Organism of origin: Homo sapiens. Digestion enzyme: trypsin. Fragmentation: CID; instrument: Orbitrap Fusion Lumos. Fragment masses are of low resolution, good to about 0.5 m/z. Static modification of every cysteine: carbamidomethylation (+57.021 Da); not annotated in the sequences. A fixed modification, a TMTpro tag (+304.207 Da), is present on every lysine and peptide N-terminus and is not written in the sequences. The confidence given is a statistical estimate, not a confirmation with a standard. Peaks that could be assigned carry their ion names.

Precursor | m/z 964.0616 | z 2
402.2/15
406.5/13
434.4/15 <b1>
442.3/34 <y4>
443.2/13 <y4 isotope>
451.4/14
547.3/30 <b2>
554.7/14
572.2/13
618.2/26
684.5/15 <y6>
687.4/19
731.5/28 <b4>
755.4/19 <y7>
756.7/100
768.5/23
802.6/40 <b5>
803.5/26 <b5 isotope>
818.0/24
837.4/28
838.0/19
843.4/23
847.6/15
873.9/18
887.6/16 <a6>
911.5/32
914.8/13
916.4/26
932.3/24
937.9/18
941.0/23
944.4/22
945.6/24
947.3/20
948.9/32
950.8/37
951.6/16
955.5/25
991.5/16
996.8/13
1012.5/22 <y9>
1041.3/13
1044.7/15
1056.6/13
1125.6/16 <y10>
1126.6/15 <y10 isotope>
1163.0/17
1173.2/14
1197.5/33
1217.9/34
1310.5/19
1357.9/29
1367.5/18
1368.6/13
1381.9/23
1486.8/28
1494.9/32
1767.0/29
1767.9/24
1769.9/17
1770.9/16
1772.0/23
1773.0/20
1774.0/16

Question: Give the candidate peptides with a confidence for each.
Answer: ELALALQEALEPAVR
Probability correct: 0.99